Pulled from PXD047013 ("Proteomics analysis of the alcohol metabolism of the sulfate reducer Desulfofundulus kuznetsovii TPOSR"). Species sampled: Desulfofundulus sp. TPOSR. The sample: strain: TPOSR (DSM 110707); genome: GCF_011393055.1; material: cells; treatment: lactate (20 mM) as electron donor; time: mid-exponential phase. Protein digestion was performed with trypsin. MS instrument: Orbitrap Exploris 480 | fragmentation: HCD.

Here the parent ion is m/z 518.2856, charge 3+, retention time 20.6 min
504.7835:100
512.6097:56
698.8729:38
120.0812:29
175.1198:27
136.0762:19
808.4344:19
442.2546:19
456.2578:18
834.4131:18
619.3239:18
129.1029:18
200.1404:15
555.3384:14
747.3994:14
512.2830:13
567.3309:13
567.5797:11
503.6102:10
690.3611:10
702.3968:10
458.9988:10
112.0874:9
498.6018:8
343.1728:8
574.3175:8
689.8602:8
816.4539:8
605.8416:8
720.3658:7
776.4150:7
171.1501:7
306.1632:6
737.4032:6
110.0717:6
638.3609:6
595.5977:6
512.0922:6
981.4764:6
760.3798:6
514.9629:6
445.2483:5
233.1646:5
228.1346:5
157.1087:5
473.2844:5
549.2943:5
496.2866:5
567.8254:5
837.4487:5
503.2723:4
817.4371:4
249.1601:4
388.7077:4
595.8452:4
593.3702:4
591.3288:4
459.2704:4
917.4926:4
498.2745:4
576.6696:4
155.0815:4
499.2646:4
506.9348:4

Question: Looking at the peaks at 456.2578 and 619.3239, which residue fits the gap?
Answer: Measured gap 163.0661 versus residue mass 163.0633: a match to tyrosine (Y).

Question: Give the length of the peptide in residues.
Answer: 12 residues.

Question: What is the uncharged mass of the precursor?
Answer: Taking the proton mass 1.00728 off the m/z and then multiplying by 3 gives 1551.835 Da.

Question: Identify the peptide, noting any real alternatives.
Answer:
* RGEIYTNFIQRR	0.99

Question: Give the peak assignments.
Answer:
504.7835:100 unassigned
512.6097:56 precursor-NH3³⁺
698.8729:38 y11²⁺
120.0812:29 Imm-F
175.1198:27 y1
136.0762:19 Imm-Y
808.4344:19 unassigned
442.2546:19 y3-NH3
456.2578:18 b4
834.4131:18 b7
619.3239:18 b5
129.1029:18 unassigned
200.1404:15 unassigned
555.3384:14 y4-NH3
747.3994:14 unassigned
512.2830:13 precursor-H2O³⁺
567.3309:13 unassigned
567.5797:11 unassigned
503.6102:10 unassigned
690.3611:10 y11-NH3²⁺
702.3968:10 y5-NH3
458.9988:10 unassigned
112.0874:9 Imm-R-NH3
498.6018:8 unassigned
343.1728:8 b3
574.3175:8 unassigned
689.8602:8 b11²⁺
816.4539:8 y6-NH3
605.8416:8 y9²⁺
720.3658:7 b6
776.4150:7 unassigned
171.1501:7 unassigned
306.1632:6 unassigned
737.4032:6 unassigned
110.0717:6 unassigned
638.3609:6 unassigned
595.5977:6 unassigned
512.0922:6 unassigned
981.4764:6 b8
760.3798:6 unassigned
514.9629:6 unassigned
445.2483:5 unassigned
233.1646:5 unassigned
228.1346:5 unassigned
157.1087:5 y1-H2O
473.2844:5 unassigned
549.2943:5 y8²⁺
496.2866:5 unassigned
567.8254:5 unassigned
837.4487:5 unassigned
503.2723:4 unassigned
817.4371:4 unassigned
249.1601:4 unassigned
388.7077:4 unassigned
595.8452:4 unassigned
593.3702:4 unassigned
591.3288:4 a5
459.2704:4 y3
917.4926:4 y7-NH3
498.2745:4 unassigned
576.6696:4 unassigned
155.0815:4 unassigned
499.2646:4 unassigned
506.9348:4 unassigned

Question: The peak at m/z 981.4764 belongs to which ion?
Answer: The identity of the m/z 981.4764 peak is b8: the first 8 residues (RGEIYTNF), charge 1+.